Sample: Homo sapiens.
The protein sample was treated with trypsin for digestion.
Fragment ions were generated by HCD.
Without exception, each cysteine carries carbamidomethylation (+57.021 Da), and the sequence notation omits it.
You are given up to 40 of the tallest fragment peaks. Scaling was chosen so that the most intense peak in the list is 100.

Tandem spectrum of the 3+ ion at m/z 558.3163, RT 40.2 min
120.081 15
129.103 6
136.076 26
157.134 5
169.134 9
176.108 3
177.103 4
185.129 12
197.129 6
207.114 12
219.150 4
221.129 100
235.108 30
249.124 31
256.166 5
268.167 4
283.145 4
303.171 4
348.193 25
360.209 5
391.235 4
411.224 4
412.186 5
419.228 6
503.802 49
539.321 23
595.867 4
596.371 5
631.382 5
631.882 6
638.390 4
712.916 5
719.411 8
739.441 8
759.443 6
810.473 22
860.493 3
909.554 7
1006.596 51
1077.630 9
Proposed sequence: TFYALAPVATVKYTK
Match probability: 0.99
Modified residues: none | Monoisotopic mass: 1671.9236 Da | Error: +2.1 ppm | Explained intensity: 92% | Taxon: Homo sapiens | Neutral mass: 1671.927 Da | Stretches of unproven order: T1-F2, Y13-K15
Peak labels: 120.081 F immonium | 129.103 y1-H2O | 136.076 Y immonium | 157.134 internal AL-CO | 169.134 internal PV-CO | 185.129 internal AL | 197.129 internal PV | 207.114 internal YA-CO | 221.129 a2 | 235.108 internal YA | 249.124 b2 | 256.166 internal ALA | 268.167 internal APV | 348.193 internal YAL | 391.235 internal VKY | 411.224 y3 | 412.186 b3 | 419.228 internal YALA | 503.802 y9(2+) | 539.321 y4 | 595.867 y11(2+) | 596.371 y11(2+) isotope | 631.382 y12(2+) | 631.882 y12(2+) isotope | 638.390 y5 | 712.916 y13(2+) | 739.441 y6 | 810.473 y7 | 909.554 y8 | 1006.596 y9 | 1077.630 y10